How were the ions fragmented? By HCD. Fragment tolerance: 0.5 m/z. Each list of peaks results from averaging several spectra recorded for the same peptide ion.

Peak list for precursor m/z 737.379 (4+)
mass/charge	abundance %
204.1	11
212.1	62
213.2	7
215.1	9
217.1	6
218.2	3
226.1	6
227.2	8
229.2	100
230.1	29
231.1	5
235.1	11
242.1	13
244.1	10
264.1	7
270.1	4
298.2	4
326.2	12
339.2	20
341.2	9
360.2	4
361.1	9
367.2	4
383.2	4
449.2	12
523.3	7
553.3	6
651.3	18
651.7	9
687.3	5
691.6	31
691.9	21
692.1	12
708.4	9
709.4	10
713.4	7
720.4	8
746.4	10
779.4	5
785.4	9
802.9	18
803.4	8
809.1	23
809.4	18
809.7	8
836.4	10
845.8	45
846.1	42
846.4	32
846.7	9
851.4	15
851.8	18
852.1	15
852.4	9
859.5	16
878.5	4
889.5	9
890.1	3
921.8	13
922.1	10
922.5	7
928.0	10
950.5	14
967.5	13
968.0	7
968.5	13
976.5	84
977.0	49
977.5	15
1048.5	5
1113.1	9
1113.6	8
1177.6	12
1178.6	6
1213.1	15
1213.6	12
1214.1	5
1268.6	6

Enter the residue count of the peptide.
Its length is 28 residues.

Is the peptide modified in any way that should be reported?
Yes. Mods: carbamidomethylation on C8.

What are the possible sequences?
PSPIQAEC[Carbamidomethyl]IPHLLNGRDVLGMAQTGSGK - 99%

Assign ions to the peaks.
976.5: y19++
809.1: y23+++
851.8: y24+++
802.9: y16++ or y23-H2O+++
859.5: y17++
1213.1: y23++
950.5: b17++ or y27+++
921.8: y26+++
1213.6: b11-NH3
449.2: y5
204.1: y2
746.4: y15++
836.4: y9
928.0: y18++
1113.1: y21++
889.5: y25+++
523.3: b5
264.1: b3-H2O
779.4: y8
1048.5: y11
367.2: a4

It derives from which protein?
ATP-dependent RNA helicase DeaD (deaD, P0A9P6), residues 29 to 56.